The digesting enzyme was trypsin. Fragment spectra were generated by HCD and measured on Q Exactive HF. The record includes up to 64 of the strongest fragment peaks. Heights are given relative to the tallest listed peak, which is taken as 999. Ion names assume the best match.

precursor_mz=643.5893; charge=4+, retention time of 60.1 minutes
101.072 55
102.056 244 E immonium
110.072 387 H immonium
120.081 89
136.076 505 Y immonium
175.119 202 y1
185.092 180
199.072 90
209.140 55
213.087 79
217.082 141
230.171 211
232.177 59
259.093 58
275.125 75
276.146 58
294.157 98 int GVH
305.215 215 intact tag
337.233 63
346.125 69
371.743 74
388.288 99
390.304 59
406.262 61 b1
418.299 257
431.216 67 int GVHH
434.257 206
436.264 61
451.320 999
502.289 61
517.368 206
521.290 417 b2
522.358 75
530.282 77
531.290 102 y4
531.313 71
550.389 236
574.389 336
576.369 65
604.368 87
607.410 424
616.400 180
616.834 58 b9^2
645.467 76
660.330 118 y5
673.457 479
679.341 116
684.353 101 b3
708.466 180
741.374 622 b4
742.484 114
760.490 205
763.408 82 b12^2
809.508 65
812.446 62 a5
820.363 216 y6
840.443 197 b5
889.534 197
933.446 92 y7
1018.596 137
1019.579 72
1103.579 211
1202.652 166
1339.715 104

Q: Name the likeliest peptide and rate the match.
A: [+304.2071]-TDYGVVGVHHVGLLC[+57.0215]ENLER
How sure: 0.99
Also possible: none in contention

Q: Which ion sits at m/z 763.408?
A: For m/z 763.408, the assignment is b12^2: the first 12 residues (TDYGVVGVHHVG), charge 2+.

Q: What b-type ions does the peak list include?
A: b1, b2, b3, b4, b5, b9 and b12.